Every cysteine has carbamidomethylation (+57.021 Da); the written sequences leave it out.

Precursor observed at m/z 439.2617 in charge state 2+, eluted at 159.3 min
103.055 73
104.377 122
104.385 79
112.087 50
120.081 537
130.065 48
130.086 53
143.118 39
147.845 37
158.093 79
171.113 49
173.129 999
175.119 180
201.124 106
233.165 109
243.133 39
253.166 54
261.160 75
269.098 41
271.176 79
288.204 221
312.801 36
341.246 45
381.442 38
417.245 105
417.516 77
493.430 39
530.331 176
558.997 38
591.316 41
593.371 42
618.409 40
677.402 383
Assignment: SLFLEIR
Certainty: almost certain
Calculated monoisotopic mass: 876.5069 Da; Precursor error: +2.2 ppm; Share of listed intensity explained: 76%; Bonds covered: 5 of 6; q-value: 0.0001; Protein: Peptide chain release factor 1 (prfA, Q7WQE9); Species: Bordetella bronchiseptica; Residues the ladder does not order: S1-L2
Fragment ions:
173.129 → a2+
120.081 → immonium F
677.402 → y5+
288.204 → y2+
175.119 → y1+
530.331 → y4+
233.165 → internal-LF-CO
201.124 → b2+
417.245 → y3+
158.093 → y1-NH3+
271.176 → y2-NH3+
261.160 → internal-LF
112.087 → immonium R-NH3
243.133 → internal-LE

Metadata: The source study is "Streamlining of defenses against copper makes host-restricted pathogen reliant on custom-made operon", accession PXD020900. Source species: Bordetella bronchiseptica. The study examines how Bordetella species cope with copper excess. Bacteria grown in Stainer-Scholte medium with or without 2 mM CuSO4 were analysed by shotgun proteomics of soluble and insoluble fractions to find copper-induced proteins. Experimental condition: material: cells; medium: Stainer-Scholte medium. Proteins were cut into peptides with trypsin. The peptides were measured on Q Exactive.